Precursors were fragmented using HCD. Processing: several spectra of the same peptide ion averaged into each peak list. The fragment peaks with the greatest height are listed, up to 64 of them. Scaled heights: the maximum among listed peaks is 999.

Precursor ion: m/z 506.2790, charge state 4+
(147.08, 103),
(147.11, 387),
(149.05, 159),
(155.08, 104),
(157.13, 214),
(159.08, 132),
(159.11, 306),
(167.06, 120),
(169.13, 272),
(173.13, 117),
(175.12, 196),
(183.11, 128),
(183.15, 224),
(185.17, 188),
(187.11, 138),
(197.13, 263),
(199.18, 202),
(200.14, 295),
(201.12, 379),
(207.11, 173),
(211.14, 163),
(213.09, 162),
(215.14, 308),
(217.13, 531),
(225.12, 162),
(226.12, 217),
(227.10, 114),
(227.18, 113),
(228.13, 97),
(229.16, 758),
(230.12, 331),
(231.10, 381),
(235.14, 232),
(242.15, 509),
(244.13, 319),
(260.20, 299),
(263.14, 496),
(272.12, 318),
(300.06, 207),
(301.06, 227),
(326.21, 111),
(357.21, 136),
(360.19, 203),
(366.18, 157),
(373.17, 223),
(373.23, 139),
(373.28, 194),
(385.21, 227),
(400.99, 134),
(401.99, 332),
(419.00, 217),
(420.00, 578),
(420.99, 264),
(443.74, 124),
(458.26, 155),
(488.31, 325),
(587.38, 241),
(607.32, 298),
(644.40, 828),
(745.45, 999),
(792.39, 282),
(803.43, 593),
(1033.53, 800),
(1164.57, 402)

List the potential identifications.
IQVEHPVTEMITGVDLIK (99%)

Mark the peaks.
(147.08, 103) n/a,
(147.11, 387) y1,
(149.05, 159) n/a,
(155.08, 104) n/a,
(157.13, 214) n/a,
(159.08, 132) n/a,
(159.11, 306) n/a,
(167.06, 120) n/a,
(169.13, 272) n/a,
(173.13, 117) n/a,
(175.12, 196) n/a,
(183.11, 128) n/a,
(183.15, 224) n/a,
(185.17, 188) n/a,
(187.11, 138) n/a,
(197.13, 263) n/a,
(199.18, 202) n/a,
(200.14, 295) n/a,
(201.12, 379) n/a,
(207.11, 173) n/a,
(211.14, 163) n/a,
(213.09, 162) n/a,
(215.14, 308) n/a,
(217.13, 531) n/a,
(225.12, 162) b2-17,
(226.12, 217) n/a,
(227.10, 114) n/a,
(227.18, 113) n/a,
(228.13, 97) n/a,
(229.16, 758) n/a,
(230.12, 331) n/a,
(231.10, 381) n/a,
(235.14, 232) n/a,
(242.15, 509) b2,
(244.13, 319) n/a,
(260.20, 299) y2,
(263.14, 496) n/a,
(272.12, 318) internal-GVD,
(300.06, 207) n/a,
(301.06, 227) n/a,
(326.21, 111) n/a,
(357.21, 136) n/a,
(360.19, 203) n/a,
(366.18, 157) internal-VEH,
(373.17, 223) internal-TGVD,
(373.23, 139) y7(2+),
(373.28, 194) y3,
(385.21, 227) internal-GVDL,
(400.99, 134) n/a,
(401.99, 332) n/a,
(419.00, 217) n/a,
(420.00, 578) n/a,
(420.99, 264) n/a,
(443.74, 124) b8-18(2+),
(458.26, 155) n/a,
(488.31, 325) y4,
(587.38, 241) y5,
(607.32, 298) b5,
(644.40, 828) y6,
(745.45, 999) y7,
(792.39, 282) n/a,
(803.43, 593) n/a,
(1033.53, 800) b9,
(1164.57, 402) b10

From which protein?
Biotin carboxylase (accC, P24182), residues 293 to 310.

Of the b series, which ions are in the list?
b2, b5, b9 and b10.

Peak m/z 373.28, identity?
The annotation at m/z 373.28 is y3, which stands for the last 3 residues (LIK), charge 1+.

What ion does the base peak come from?
That peak, m/z 745.45, is y7: the last 7 residues (TGVDLIK), charge 1+.